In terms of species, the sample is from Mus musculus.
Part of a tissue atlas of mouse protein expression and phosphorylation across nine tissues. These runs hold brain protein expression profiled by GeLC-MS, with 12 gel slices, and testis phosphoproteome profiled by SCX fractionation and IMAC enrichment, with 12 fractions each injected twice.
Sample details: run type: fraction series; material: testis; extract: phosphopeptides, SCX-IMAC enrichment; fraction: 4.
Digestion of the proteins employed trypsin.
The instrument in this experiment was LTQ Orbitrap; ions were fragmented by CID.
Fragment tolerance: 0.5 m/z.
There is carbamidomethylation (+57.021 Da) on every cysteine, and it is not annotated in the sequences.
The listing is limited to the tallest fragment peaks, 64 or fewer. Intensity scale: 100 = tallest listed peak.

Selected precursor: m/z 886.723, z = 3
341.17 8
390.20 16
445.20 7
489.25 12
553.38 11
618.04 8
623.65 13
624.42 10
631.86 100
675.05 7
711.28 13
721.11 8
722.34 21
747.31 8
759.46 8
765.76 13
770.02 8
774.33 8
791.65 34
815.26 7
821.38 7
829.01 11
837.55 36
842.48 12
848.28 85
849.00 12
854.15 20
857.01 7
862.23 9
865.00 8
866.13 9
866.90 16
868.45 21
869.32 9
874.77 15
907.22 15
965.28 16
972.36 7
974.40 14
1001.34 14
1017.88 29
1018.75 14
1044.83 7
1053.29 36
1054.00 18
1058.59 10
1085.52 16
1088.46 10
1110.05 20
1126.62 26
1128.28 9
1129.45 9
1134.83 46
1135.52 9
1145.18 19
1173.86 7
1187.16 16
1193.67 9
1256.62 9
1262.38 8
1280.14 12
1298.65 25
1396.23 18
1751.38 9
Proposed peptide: LAALALASSENSST[Phospho]PEECEEVNEK
Posterior probability: 75%
Also possible: LAALALASSENSS[Phospho]TPEECEEVNEK (prob. 15%)
The fragments leave the site open.
Protein match: Nucleolar protein 56 (Nop56, Q9D6Z1)
Location: 454-477
Protein's organism: Mus musculus
Neutral mass: 2657.147 Da
Peaks accounted for (first sequence):
341.17 8 a4
390.20 16 y3
445.20 7 n/a
489.25 12 y4
553.38 11 b6
618.04 8 y5
623.65 13 n/a
624.42 10 n/a
631.86 100 y10++
675.05 7 n/a
711.28 13 b8
721.11 8 n/a
722.34 21 y11++
747.31 8 y6 or b15++
759.46 8 n/a
765.76 13 y12++
770.02 8 n/a
774.33 8 n/a
791.65 34 n/a
815.26 7 n/a
821.38 7 n/a
829.01 11 n/a
837.55 36 n/a
842.48 12 n/a
848.28 85 n/a
849.00 12 n/a
854.15 20 precursor-H3PO4+++
857.01 7 n/a
862.23 9 n/a
865.00 8 n/a
866.13 9 y14++
866.90 16 n/a
868.45 21 n/a
869.32 9 n/a
874.77 15 n/a
907.22 15 y7
965.28 16 y16-H2O++
972.36 7 b19-H3PO4++
974.40 14 y16++
1001.34 14 n/a
1017.88 29 y17++
1018.75 14 n/a
1044.83 7 n/a
1053.29 36 y18++
1054.00 18 n/a
1058.59 10 n/a
1085.52 16 b20++
1088.46 10 n/a
1110.05 20 y19++
1126.62 26 n/a
1128.28 9 b12
1129.45 9 n/a
1134.83 46 b21++
1135.52 9 n/a
1145.18 19 y20++
1173.86 7 n/a
1187.16 16 n/a
1193.67 9 n/a
1256.62 9 b23++
1262.38 8 y10
1280.14 12 n/a
1298.65 25 b14-H3PO4
1396.23 18 n/a
1751.38 9 n/a